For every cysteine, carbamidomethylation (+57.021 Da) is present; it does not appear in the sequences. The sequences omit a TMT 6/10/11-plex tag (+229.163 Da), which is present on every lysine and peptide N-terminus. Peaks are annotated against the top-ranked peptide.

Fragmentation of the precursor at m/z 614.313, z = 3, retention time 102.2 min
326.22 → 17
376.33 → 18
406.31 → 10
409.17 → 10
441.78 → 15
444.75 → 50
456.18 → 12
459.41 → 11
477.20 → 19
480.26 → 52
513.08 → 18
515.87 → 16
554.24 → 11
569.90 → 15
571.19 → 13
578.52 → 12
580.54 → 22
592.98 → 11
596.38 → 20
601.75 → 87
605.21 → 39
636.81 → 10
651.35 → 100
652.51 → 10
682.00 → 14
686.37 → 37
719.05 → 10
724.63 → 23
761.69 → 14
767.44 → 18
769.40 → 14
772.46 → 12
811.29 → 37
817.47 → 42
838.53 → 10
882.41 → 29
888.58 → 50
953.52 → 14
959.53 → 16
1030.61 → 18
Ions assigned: 554.24 y4; 651.35 y5 +P; 326.22 y5++; 811.29 y6 +C; 406.31 y6++; 882.41 y7 +A; 441.78 y7++; 953.52 y8 +A; 477.20 y8++; 513.08 y9++ +A; 578.52 y10++ +M; 686.37 b4; 817.47 b5 +M; 888.58 b6 +A; 444.75 b6++; 959.53 b7 +A; 480.26 b7++; 1030.61 b8 +A; 515.87 b8++; 769.40 b12++; 652.51 y5 isotope
Sequence: LLDDMAAACPHLER (confidence 0.99)
PTMs: only the fixed ones | Elemental formula: C75[13C]4H130N21[15N]O24S2 | Backbone bonds with an ion: 8 of 13 | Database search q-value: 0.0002 | Measured neutral mass: 1839.917 Da | Order taken from the database: L1-D4, H11-L12, E13-R14

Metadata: The sample was sourced from Paratrimastix pyriformis. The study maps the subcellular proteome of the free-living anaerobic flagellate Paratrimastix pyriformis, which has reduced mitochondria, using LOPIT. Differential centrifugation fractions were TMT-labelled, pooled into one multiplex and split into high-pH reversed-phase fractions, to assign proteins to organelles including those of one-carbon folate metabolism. Conditions of this sample: material: cells; tmt channels: differential centrifugation subcellular fractions (LOPIT). Enzyme: trypsin. How were the spectra acquired? On Orbitrap Fusion, using CID. MS2 resolution: low (0.5 m/z tolerance).